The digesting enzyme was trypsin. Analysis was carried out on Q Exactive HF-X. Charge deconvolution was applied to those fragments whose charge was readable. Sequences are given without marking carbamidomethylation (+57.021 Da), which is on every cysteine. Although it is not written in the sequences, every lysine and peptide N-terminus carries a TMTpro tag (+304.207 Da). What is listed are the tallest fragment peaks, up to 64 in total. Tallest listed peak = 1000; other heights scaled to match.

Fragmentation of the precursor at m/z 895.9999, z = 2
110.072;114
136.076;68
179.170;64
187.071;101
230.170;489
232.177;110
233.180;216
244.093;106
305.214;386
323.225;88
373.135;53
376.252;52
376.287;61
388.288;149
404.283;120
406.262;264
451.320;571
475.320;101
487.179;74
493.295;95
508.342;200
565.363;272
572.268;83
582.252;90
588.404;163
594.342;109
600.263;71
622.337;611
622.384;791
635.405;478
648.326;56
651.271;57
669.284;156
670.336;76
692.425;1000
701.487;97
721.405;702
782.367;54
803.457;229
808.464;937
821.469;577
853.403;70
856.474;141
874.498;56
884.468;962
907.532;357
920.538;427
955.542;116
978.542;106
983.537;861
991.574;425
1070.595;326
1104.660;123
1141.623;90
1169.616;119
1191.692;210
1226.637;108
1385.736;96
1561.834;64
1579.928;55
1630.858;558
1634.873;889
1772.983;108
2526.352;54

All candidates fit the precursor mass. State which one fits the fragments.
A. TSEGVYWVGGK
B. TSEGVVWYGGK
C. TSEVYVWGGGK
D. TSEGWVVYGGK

Choose C, TSEVYVWGGGK.

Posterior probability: 0.99
Interpreted peaks:
- 136.076: imm(Y)
- 305.214: cleaved tag
- 406.262: b1
- 451.320: y1
- 493.295: b2
- 508.342: y2
- 565.363: y3
- 594.342: a3
- 622.337: b3
- 622.384: y4
- 721.405: b4
- 808.464: y5
- 856.474: a5
- 884.468: b5
- 907.532: y6
- 955.542: a6
- 983.537: b6
- 1070.595: y7
- 1141.623: a7
- 1169.616: b7
- 1226.637: b8
- 1385.736: y10